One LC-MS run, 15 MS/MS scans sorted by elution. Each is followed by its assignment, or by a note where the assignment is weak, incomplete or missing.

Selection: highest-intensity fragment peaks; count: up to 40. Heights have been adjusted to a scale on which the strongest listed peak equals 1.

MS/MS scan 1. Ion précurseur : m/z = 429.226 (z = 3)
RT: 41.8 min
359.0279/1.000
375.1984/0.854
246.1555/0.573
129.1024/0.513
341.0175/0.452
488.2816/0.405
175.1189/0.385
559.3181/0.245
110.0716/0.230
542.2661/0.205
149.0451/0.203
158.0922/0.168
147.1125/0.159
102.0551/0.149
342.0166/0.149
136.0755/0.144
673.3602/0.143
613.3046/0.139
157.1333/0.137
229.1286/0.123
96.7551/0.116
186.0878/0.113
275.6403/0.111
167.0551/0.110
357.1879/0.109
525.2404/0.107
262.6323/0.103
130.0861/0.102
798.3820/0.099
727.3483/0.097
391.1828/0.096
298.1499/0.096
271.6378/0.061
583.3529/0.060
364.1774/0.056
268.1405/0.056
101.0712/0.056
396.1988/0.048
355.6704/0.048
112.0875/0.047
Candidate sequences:
1. QRQEANALEAR [99%]
Protein: Uncharacterized protein (TRIADDRAFT_55968, B3RTL5)
Order taken from the database: Q1-E4
Fragment ions:
  175.1189 y1
  246.1555 y2
  375.1984 y3
  488.2816 y4
  559.3181 y5
  673.3602 y6
  542.2661 b4
  271.6378 b4(2+)
  613.3046 b5
  727.3483 b6
  364.1774 b6(2+)
  798.3820 b7
  158.0922 y1-NH3
  229.1286 y2-NH3
  357.1879 y3-H2O
  268.1405 b2-NH3
  396.1988 b3-NH3
  525.2404 b4-NH3
  262.6323 b4-H2O(2+)
  298.1499 b5-H2O(2+)
  391.1828 b7-NH3(2+)
  101.0712 a1
  186.0878 internal AN
  102.0551 E immonium
  112.0875 R-NH3 immonium

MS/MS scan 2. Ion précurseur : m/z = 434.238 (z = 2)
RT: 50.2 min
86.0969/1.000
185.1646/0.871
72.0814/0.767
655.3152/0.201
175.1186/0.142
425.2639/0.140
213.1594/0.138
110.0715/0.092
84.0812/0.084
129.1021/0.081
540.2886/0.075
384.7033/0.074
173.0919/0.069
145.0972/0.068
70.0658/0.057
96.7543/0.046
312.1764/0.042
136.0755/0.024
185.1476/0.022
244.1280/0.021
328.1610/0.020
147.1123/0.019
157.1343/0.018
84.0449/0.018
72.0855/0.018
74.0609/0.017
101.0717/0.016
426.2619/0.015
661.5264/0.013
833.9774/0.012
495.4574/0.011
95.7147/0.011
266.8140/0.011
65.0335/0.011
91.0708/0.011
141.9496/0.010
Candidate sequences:
1. VIDDLHR [99%]
Protein: long-chain-fatty-acid--CoA ligase (TRIADDRAFT_36885, B3RIX4)
Order taken from the database: none
Fragment ions:
  175.1186 y1
  312.1764 y2
  425.2639 y3
  540.2886 y4
  655.3152 y5
  328.1610 y5(2+)
  384.7033 y6(2+)
  213.1594 b2
  185.1646 a2
  72.0814 V immonium
  86.0969 L/I immonium
  110.0715 H immonium

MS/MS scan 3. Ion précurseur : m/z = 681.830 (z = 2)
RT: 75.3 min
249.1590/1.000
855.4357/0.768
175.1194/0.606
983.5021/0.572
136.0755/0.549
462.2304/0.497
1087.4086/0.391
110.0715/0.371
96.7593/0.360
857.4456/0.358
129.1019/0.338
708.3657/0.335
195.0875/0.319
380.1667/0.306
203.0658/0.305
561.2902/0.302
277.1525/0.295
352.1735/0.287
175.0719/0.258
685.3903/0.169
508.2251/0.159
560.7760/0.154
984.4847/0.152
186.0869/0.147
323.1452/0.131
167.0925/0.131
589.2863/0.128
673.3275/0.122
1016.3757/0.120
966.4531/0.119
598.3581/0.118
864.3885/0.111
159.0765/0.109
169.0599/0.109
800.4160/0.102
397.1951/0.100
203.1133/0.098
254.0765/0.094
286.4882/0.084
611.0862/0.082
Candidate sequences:
1. GQGHQFFVGTER [99%]
Protein: Cilia- and flagella-associated protein 52 (TRIADDRAFT_53754, B3RQ27)
Order taken from the database: G1-Q2, G9-E11
Fragment ions:
  175.1194 y1
  462.2304 y4
  561.2902 y5
  708.3657 y6
  855.4357 y7
  983.5021 y8
  560.7760 y9(2+)
  589.2863 y10(2+)
  186.0869 b2
  380.1667 b4
  508.2251 b5
  966.4531 y8-NH3
  169.0599 b2-NH3
  352.1735 a4
  159.0765 internal GT
  167.0925 internal GH-CO
  195.0875 internal GH
  323.1452 internal QGH
  110.0715 H immonium

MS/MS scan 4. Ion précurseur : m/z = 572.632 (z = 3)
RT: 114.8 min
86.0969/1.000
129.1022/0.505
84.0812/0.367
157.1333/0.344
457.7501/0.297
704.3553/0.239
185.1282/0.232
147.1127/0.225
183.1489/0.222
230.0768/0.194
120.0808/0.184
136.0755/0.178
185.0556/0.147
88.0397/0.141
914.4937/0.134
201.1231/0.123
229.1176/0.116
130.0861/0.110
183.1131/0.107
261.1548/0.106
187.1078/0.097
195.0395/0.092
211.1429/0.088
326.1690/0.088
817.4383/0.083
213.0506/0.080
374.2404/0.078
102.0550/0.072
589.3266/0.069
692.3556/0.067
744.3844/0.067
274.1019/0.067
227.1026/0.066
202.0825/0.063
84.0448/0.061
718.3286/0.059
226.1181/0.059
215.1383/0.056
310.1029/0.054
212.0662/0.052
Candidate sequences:
1. LDSGEIKELNAEQAAK [60%]
2. other [40%]
Fragment ions:
  147.1127 y1
  744.3844 y14(2+)
  229.1176 b2
  129.1022 y1-H2O
  130.0861 y1-NH3
  692.3556 y13-NH3(2+)
  201.1231 a2
  274.1019 internal SGE
  84.0448 E-H2O immonium
  84.0812 K-NH3 immonium
  86.0969 L/I immonium
  88.0397 D immonium
  102.0550 E immonium
Further peaks fit a co-eluting peptide: DNPLDSQLNK (2+, m/z 572.29): b2 230.0768, y2 261.1548, y3 374.2404, y5 589.3266, y6 704.3553, y7 817.4383, y8 914.4937

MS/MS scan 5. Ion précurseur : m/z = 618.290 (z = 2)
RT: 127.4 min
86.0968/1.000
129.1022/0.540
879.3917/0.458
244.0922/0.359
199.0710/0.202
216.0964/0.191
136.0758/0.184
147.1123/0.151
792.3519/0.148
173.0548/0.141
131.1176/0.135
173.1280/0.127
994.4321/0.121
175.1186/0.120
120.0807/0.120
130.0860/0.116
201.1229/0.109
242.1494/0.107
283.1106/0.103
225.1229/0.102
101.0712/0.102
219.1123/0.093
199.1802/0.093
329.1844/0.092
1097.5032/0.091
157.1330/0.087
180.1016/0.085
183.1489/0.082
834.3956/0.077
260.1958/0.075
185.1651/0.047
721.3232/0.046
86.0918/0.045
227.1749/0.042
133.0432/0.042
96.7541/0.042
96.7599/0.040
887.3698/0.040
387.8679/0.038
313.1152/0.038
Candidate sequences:
1. LQC[Carbamidomethyl]SWDGEIK [90%]
Protein: Cytoplasmic dynein 2 heavy chain 1 (TRIADDRAFT_22099, B3RS55)
Order taken from the database: L1-Q2, S4-E8
Fragment ions:
  147.1123 y1
  260.1958 y2
  834.3956 y7
  994.4321 y8
  242.1494 b2
  129.1022 y1-H2O
  130.0860 y1-NH3
  225.1229 b2-NH3
  86.0968 L/I immonium
  101.0712 Q immonium
  133.0432 C(cam) immonium

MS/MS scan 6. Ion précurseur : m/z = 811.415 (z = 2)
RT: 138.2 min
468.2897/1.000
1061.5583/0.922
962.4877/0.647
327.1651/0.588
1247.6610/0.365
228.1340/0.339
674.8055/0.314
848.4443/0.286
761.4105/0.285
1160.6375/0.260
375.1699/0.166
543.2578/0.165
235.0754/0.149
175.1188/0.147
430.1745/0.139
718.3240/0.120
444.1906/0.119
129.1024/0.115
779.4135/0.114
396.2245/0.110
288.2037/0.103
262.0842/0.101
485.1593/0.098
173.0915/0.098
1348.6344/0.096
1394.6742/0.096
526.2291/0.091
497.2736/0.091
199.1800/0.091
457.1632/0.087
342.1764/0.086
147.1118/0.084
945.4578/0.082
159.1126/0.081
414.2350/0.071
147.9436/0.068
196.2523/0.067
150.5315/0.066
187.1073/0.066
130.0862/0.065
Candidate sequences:
1. INM[Oxidation]SVVNSSTGEVLR [99%]
Protein: UBC core domain-containing protein (TRIADDRAFT_63282, B3RVT1)
Order taken from the database: I1-N2, S9-V13
Fragment ions:
  175.1188 y1
  288.2037 y2
  761.4105 y7
  848.4443 y8
  962.4877 y9
  1061.5583 y10
  1160.6375 y11
  1247.6610 y12
  1394.6742 y13
  228.1340 b2
  375.1699 b3
  945.4578 y9-NH3
  444.1906 b4-H2O
  497.2736 b5-CH4SO
  543.2578 b5-H2O
  779.4135 parent-CH4SO(2+)
  159.1126 internal SV-CO
  187.1073 internal SV
  235.0754 internal M[Oxidation]S
  262.0842 internal NM[Oxidation]

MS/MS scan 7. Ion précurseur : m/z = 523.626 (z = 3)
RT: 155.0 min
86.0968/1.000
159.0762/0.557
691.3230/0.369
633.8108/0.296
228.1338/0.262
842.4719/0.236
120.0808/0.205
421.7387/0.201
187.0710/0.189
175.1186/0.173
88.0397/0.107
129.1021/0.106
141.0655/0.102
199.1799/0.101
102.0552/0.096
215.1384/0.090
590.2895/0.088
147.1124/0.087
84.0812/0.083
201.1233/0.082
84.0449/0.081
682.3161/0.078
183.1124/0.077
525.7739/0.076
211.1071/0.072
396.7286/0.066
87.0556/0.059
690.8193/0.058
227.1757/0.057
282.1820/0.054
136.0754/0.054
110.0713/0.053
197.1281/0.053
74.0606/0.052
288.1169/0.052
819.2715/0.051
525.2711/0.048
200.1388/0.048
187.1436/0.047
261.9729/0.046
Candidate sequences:
1. LNVEGTLPEEIKAR [60%]
2. other [40%]
Fragment ions:
  175.1186 y1
  842.4719 y7
  421.7387 y7(2+)
  228.1338 b2
  211.1071 b2-NH3
  200.1388 a2
  288.1169 internal EGT
  74.0606 T immonium
  84.0449 E-H2O immonium
  84.0812 K-NH3 immonium
  86.0968 L/I immonium
  87.0556 N immonium
  102.0552 E immonium

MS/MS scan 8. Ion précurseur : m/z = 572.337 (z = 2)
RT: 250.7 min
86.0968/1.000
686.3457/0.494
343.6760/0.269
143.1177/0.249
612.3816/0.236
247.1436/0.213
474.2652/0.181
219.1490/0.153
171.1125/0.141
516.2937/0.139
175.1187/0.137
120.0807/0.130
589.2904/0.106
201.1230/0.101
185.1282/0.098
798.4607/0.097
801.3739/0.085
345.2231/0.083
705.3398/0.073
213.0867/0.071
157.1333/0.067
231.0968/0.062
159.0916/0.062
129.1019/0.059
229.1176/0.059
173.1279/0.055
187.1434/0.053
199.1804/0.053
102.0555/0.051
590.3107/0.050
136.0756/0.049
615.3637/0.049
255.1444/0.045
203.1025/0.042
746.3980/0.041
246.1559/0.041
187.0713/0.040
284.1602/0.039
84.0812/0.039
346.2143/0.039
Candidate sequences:
1. VFVWPIVQR [99%]
Protein: Band 7 domain-containing protein (TRIADDRAFT_21614, B3RP39)
Order taken from the database: V1-F2, P5-Q8
Fragment ions:
  175.1187 y1
  612.3816 y5
  798.4607 y6
  247.1436 b2
  346.2143 b3
  219.1490 a2
  86.0968 L/I immonium
  120.0807 F immonium
  159.0916 W immonium

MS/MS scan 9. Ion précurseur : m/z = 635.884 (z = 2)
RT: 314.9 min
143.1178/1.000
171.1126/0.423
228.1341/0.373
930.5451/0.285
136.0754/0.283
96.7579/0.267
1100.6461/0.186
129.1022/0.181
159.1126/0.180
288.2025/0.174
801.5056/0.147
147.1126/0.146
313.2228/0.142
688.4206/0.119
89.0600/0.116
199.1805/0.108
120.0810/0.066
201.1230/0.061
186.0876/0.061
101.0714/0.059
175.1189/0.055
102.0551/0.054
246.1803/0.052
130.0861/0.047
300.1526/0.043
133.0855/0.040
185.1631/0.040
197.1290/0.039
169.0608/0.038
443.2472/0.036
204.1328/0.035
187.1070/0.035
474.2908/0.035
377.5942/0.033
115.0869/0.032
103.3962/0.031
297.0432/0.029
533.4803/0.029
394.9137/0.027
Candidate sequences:
1. AVGIELLTDIVK [99%]
Protein: Aminopeptidase (TRIADDRAFT_22803, B3RRX5)
Order taken from the database: A1-V2, L7-T8, D9-I10
Fragment ions:
  147.1126 y1
  246.1803 y2
  474.2908 y4
  688.4206 y6
  801.5056 y7
  930.5451 y8
  1100.6461 y10
  171.1126 b2
  228.1341 b3
  129.1022 y1-H2O
  130.0861 y1-NH3
  143.1178 a2
  300.1526 internal GIE
  443.2472 internal LLTD
  102.0551 E immonium

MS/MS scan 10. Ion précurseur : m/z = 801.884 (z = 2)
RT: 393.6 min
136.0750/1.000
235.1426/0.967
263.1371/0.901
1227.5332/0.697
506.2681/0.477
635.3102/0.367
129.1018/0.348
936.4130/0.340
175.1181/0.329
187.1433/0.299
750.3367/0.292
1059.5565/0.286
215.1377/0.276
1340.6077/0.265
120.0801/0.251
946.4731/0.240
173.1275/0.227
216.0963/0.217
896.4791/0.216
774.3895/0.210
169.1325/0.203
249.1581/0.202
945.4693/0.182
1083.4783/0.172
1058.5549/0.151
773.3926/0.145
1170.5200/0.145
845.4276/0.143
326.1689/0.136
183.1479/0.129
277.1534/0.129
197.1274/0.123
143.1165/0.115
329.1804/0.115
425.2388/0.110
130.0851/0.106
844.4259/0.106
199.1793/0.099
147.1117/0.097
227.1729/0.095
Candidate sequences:
1. VYIGSFWDEPFSR [99%]
Protein: EH domain-containing protein (TRIADDRAFT_25492, B3RY77)
Order taken from the database: V1-Y2, P10-S12
Fragment ions:
  175.1181 y1
  506.2681 y4
  635.3102 y5
  750.3367 y6
  936.4130 y7
  1083.4783 y8
  1170.5200 y9
  1227.5332 y10
  1340.6077 y11
  263.1371 b2
  235.1426 a2
  249.1581 internal YI-CO
  277.1534 internal YI
  120.0801 F immonium
  136.0750 Y immonium

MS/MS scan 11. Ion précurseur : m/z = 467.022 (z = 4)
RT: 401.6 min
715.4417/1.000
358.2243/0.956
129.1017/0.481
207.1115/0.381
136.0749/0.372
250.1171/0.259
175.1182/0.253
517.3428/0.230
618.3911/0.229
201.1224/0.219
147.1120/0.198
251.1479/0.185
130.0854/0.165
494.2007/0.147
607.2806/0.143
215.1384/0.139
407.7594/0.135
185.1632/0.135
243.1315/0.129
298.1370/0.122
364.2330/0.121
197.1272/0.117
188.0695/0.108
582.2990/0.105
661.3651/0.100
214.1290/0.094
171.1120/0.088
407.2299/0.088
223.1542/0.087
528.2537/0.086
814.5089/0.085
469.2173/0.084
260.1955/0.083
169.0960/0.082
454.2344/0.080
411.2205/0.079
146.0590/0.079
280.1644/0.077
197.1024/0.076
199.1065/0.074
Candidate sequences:
1. NYLHLPAEIVPTTLKR [90%]
Protein: Plectin/eS10 N-terminal domain-containing protein (TRIADDRAFT_36386, B3S5Q3)
Order taken from the database: N1-H4, L5-I9, T13-K15
Fragment ions:
  175.1182 y1
  517.3428 y4
  618.3911 y5
  715.4417 y6
  358.2243 y6(2+)
  814.5089 y7
  407.7594 y7(2+)
  528.2537 b4
  250.1171 a2
  169.0960 internal PA
  171.1120 internal PT-CO
  197.1272 internal VP
  199.1065 internal PT
  215.1384 internal TL
  223.1542 internal LH-CO
  243.1315 internal EI
  251.1479 internal LH
  298.1370 internal PAE
  364.2330 internal LHL
  411.2205 internal LPAE
  136.0749 Y immonium

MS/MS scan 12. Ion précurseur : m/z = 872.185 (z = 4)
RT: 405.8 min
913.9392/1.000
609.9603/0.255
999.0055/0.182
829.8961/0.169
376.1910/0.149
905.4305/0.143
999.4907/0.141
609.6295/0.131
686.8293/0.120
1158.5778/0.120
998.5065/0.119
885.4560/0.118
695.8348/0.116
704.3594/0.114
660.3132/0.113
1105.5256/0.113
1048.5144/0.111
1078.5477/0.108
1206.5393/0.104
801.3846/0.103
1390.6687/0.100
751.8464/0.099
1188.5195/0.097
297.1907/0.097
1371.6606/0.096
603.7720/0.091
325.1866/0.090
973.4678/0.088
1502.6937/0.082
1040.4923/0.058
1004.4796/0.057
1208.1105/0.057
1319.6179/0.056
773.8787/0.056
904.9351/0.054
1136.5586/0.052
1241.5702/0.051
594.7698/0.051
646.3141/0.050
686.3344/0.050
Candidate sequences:
1. EYAFHTLEASGLAVGLPAGVMGNSEVGHTTIGSGR [90%]
Protein: phosphoglycerate mutase (2,3-diphosphoglycerate-independent) (TRIADDRAFT_32533, B3SB43)
Order taken from the database: E1-G11, P17-A18, G22-V26, G27-I31, G32-R35
Fragment ions:
  376.1910 y4
  885.4560 y9
  1371.6606 y14
  686.3344 y14(2+)
  1502.6937 y15
  751.8464 y15(2+)
  801.3846 y16(2+)
  829.8961 y17(2+)
  913.9392 y19(2+)
  609.6295 y19(3+)
  999.0055 y21(2+)
  1048.5144 y22(2+)
  1206.5393 b11
  603.7720 b11(2+)
  1319.6179 b12
  660.3132 b12(2+)
  1390.6687 b13
  695.8348 b13(2+)
  773.8787 b15(2+)
  904.9351 y19-H2O(2+)
  905.4305 y19-NH3(2+)
  1188.5195 b11-H2O
  594.7698 b11-H2O(2+)
  686.8293 b13-H2O(2+)
  325.1866 internal PAGV
  609.9603 y19(3+) M+1

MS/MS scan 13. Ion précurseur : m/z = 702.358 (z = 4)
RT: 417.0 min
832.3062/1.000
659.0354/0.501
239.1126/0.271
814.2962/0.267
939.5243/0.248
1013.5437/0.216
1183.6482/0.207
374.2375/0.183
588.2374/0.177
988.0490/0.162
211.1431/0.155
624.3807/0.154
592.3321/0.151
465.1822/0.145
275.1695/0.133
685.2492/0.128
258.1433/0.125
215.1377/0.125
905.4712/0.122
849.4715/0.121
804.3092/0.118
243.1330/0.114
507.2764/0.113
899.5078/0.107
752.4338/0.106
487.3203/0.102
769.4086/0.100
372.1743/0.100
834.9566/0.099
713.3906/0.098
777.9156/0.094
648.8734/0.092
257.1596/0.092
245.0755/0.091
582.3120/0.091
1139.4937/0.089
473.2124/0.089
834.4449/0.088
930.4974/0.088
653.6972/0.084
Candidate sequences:
1. HTSFDDEPPLLEELGINFQHIVQK [99%]
Protein: Protein YIPF (TRIADDRAFT_5826, B3SD70)
Order taken from the database: H1-T2, S3-F4, D6-E7, P9-L10, G15-I16, Q23-K24
Fragment ions:
  275.1695 y2
  374.2375 y3
  487.3203 y4
  624.3807 y5
  752.4338 y6
  899.5078 y7
  1013.5437 y8
  507.2764 y8(2+)
  1183.6482 y10
  592.3321 y10(2+)
  648.8734 y11(2+)
  713.3906 y12(2+)
  777.9156 y13(2+)
  834.4449 y14(2+)
  939.5243 y16(2+)
  988.0490 y17(2+)
  659.0354 y17(3+)
  239.1126 b2
  473.2124 b4
  588.2374 b5
  832.3062 b7
  465.1822 b8(2+)
  1139.4937 b10
  257.1596 y2-H2O
  258.1433 y2-NH3
  769.4086 y13-NH3(2+)
  685.2492 b6-H2O
  814.2962 b7-H2O
  804.3092 a7
  211.1431 internal PL
  215.1377 internal LE-CO
  243.1330 internal LE
  245.0755 internal DE
  372.1743 internal LEE
  582.3120 internal PLLEE

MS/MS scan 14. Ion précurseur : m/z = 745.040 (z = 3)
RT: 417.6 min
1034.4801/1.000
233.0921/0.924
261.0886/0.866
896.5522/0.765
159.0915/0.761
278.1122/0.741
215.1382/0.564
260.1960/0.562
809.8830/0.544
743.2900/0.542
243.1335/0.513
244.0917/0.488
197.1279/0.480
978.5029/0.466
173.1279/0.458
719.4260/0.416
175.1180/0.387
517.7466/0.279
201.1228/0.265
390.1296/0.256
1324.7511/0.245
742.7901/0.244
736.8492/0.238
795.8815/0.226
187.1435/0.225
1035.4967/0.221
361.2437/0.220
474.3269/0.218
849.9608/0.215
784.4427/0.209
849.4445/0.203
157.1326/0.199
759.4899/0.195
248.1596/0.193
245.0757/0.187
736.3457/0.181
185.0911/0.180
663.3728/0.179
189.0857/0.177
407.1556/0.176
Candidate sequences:
1. YNEEMELEDAIHTAILTLK [99%]
Protein: Proteasome subunit alpha type (TRIADDRAFT_38289, B3S8J6)
Order taken from the database: Y1-N2, E4-E6, E8-I11, T13-I15, L18-K19
Fragment ions:
  260.1960 y2
  361.2437 y3
  474.3269 y4
  759.4899 y7
  896.5522 y8
  1324.7511 y12
  719.4260 y13(2+)
  978.5029 y17(2+)
  278.1122 b2
  407.1556 b3
  261.0886 b2-NH3
  390.1296 b3-NH3
  1035.4967 b18-NH3(2+)

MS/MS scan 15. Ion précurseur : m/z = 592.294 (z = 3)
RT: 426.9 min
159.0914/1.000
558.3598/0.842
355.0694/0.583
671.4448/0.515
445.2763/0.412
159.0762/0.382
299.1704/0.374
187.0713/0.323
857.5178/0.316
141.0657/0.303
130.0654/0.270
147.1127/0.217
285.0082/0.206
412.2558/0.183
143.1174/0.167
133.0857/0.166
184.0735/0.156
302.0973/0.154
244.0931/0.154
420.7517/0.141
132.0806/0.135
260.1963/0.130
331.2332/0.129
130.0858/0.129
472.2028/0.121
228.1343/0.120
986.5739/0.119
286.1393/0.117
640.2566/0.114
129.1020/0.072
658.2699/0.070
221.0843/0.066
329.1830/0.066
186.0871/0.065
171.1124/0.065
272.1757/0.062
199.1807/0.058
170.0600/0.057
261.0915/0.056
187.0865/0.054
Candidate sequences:
1. GEGLDDAMEWLINALK [99%]
Protein: ADP-ribosylation factor-like protein 1 (TRIADDRAFT_51633, B3RK59)
Order taken from the database: G1-E2, L4-D5, D6-A7
Fragment ions:
  147.1127 y1
  260.1963 y2
  331.2332 y3
  445.2763 y4
  558.3598 y5
  671.4448 y6
  857.5178 y7
  986.5739 y8
  187.0713 b2
  244.0931 b3
  472.2028 b5
  658.2699 b7
  129.1020 y1-H2O
  130.0858 y1-NH3
  420.7517 y7-NH3(2+)
  640.2566 b7-H2O
  159.0762 a2
  143.1174 internal GL-CO
  171.1124 internal GL
  186.0871 internal NA
  228.1343 internal IN
  261.0915 internal ME
  286.1393 internal GLD
  299.1704 internal INA
  302.0973 internal DDA
  412.2558 internal LINA
  159.0914 W immonium

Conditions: Sample source (organism): Trichoplax sp. H2. Experimental condition: material: whole animals. Proteolysis: trypsin. The mass spectrometer used was Q Exactive, with HCD as the fragmentation method.